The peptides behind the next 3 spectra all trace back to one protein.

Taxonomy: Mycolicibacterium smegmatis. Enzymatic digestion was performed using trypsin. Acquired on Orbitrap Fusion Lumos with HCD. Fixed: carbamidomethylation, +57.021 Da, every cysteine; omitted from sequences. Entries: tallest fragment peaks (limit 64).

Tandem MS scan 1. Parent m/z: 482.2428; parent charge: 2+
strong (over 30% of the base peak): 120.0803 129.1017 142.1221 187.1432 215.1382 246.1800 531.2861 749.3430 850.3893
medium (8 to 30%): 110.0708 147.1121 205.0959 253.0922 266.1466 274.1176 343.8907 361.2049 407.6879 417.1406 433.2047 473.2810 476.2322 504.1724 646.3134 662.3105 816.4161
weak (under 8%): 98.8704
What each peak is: 129.1017 y1-H2O | 147.1121 y1 | 187.1432 a2 | 215.1382 b2 | 246.1800 y2 | 274.1176 int SW | 361.2049 y3 | 417.1406 int WDD | 476.2322 y4 | 504.1724 int SWDD | 662.3105 y5 | 749.3430 y6 | 850.3893 y7
First choice: LTSWDDVK
Probability correct: 99%

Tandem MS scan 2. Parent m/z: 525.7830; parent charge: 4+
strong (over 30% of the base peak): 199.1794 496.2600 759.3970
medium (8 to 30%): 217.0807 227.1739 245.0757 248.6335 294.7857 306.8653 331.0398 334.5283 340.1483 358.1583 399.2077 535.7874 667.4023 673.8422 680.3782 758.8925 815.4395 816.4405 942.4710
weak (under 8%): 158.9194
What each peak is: 199.1794 a2 | 217.0807 int DE-CO | 227.1739 b2 | 245.0757 int DE | 248.6335 y4++ | 340.1483 int LDE-H2O | 358.1583 int LDE | 399.2077 y3 | 496.2600 y4 | 535.7874 y9++ | 673.8422 y11++ | 680.3782 y6 | 758.8925 y13++ | 759.3970 y13++ M+1 | 815.4395 y14++ | 942.4710 y8
First choice: LLDELGLFEKFDALPHSR
Probability correct: 99%

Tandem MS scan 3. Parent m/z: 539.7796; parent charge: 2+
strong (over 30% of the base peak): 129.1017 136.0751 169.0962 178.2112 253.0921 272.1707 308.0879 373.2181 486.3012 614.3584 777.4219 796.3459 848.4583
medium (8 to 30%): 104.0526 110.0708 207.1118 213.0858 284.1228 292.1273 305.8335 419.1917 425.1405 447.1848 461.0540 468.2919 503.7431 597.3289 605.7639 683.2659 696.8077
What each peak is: 136.0751 imm(Y) | 213.0858 b2-H2O | 272.1707 y2 | 284.1228 b3-H2O | 292.1273 int YQ | 373.2181 y3 | 447.1848 b4-H2O | 468.2919 y4-H2O | 486.3012 y4 | 597.3289 y5-NH3 | 614.3584 y5 | 777.4219 y6 | 848.4583 y7
First choice: ETAYQLTPR
Probability correct: 99%

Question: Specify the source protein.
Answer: RemO protein (MSMEG_4962, A0R226).

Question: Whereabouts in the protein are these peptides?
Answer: LLDELGLFEKFDALPHSR (55-72), ETAYQLTPR (196-204), LTSWDDVK (258-265).

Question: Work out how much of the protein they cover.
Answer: Sequence coverage: 35/408 residues, 9%.